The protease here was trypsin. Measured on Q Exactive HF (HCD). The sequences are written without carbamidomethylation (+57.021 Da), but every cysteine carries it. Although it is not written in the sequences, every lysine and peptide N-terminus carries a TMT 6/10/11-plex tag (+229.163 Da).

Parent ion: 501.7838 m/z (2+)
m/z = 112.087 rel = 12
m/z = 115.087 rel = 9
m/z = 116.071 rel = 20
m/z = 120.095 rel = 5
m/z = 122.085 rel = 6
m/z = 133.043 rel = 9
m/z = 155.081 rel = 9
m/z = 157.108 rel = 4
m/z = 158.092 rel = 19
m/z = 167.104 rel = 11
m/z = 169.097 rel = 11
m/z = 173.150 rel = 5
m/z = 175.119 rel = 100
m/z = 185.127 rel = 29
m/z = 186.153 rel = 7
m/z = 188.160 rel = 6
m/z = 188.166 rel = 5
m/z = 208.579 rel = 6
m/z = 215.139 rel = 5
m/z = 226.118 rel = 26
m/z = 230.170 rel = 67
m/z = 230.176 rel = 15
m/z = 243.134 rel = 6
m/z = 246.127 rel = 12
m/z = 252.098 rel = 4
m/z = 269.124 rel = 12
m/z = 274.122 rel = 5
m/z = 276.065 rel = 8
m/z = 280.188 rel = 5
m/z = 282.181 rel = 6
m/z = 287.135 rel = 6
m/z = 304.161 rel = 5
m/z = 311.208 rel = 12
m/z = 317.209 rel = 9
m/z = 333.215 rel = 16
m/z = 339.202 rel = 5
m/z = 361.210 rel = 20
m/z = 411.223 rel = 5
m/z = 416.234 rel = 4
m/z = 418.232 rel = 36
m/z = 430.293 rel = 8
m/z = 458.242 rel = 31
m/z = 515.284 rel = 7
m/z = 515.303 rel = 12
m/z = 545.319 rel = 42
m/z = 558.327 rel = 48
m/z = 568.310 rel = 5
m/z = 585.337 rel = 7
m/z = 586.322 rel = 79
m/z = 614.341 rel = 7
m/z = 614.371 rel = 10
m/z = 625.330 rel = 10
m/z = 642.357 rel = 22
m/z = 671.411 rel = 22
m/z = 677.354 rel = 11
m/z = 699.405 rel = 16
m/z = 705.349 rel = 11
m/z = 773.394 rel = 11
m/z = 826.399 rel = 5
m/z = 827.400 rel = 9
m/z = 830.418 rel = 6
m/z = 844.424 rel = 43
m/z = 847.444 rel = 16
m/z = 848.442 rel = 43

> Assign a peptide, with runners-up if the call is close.
MGPAIER (confidence 85%); alternatively MGPALER (confidence 10%)
I/L variants: identical fragment masses.

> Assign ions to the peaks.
[(112.087, "R-NH3 immonium"), (157.108, "y1-H2O"), (158.092, "y1-NH3"), (175.119, "y1"), (226.118, "internal-GPA"), (230.170, "intact tag"), (282.181, "internal-PAI"), (287.135, "y2-NH3"), (304.161, "y2"), (333.215, "a1"), (339.202, "internal-GPAI"), (361.210, "b1"), (411.223, "internal-PAIE"), (418.232, "b2"), (515.284, "b3"), (558.327, "a4"), (568.310, "b4-H2O"), (585.337, "y5"), (586.322, "b4"), (625.330, "y6-NH3"), (642.357, "y6"), (671.411, "a5"), (699.405, "b5")]

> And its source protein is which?
Heterogeneous nuclear ribonucleoprotein M (HNRNPM, P52272), residues 518 to 524 (other genes whose proteins hold it: 1).

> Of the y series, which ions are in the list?
y1, y2, y5 and y6.

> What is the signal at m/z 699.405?
m/z 699.405 is labelled b5, which refers to the first 5 residues (MGPAI), charge 1+.